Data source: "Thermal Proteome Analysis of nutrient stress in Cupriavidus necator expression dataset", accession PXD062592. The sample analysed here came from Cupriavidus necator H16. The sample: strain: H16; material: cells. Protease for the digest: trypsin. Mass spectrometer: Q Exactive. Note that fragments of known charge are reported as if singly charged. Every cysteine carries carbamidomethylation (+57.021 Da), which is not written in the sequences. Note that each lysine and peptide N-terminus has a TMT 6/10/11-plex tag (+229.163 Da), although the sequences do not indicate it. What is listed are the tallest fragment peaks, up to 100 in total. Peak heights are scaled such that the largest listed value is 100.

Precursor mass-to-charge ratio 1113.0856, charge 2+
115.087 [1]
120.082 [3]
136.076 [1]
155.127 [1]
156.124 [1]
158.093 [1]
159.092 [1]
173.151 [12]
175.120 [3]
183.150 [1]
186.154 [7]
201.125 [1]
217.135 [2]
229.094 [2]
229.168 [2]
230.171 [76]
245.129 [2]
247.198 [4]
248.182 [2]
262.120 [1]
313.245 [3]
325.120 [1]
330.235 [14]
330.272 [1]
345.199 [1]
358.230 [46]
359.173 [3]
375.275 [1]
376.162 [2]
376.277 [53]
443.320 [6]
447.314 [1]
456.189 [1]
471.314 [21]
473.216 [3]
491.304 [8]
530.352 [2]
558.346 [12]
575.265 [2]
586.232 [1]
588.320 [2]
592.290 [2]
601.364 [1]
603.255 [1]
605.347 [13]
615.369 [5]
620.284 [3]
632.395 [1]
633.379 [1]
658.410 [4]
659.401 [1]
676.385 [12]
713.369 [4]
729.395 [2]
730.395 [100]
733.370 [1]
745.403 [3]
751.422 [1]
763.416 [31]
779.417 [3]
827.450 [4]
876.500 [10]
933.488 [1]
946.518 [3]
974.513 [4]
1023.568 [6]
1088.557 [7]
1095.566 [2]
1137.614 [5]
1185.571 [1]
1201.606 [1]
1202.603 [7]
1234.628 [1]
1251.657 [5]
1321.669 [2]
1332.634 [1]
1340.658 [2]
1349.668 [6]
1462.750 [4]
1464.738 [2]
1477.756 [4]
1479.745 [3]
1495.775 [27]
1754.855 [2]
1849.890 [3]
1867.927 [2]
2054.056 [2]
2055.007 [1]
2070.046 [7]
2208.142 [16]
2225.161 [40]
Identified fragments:
  376.28 y1
  491.30 y2
  605.35 y3
  676.39 y4
  763.42 y5
  876.50 y6
  1023.57 y7
  1137.61 y8
  1251.66 y9
  1495.78 y11
  1754.86 y14
  1867.93 y15
  358.23 b1
  471.31 b2
  558.35 b3
  615.37 b4
  730.40 b5
  827.45 b6
  974.51 b7
  1088.56 b8
  1202.60 b9
  1349.67 b10
  1462.75 b11
  1849.89 b15
  588.32 y3-NH3
  745.40 y5-H2O
  1234.63 y9-NH3
  1477.76 y11-H2O
  713.37 b5-NH3
  1185.57 b9-NH3
  1332.63 b10-NH3
  330.24 a1
  443.32 a2
  530.35 a3
  946.52 a7
  1321.67 a10
  2225.16 parent
  201.13 internal-LS
  217.14 internal-PF-CO
  229.09 internal-NN
  245.13 internal-PF
  262.12 internal-FN
  359.17 internal-PFN
  376.16 internal-FNN
  473.22 internal-PFNN
  620.28 internal-PFNNF
  733.37 internal-PFNNFI
  120.08 imm. F
  230.17 whole tag
Possible identities:
#1 QLSGDPFNNFISANDK, probability 0.99
Modified residues: only the fixed ones; Error: +1.6 ppm; Intensity explained: 85%; Backbone bonds with an ion: 15 of 15; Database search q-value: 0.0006; Protein match: 30S ribosomal protein S1 (rpsA, Q0KDH6); Location: 440-455; Order not fixed by the main ion series: none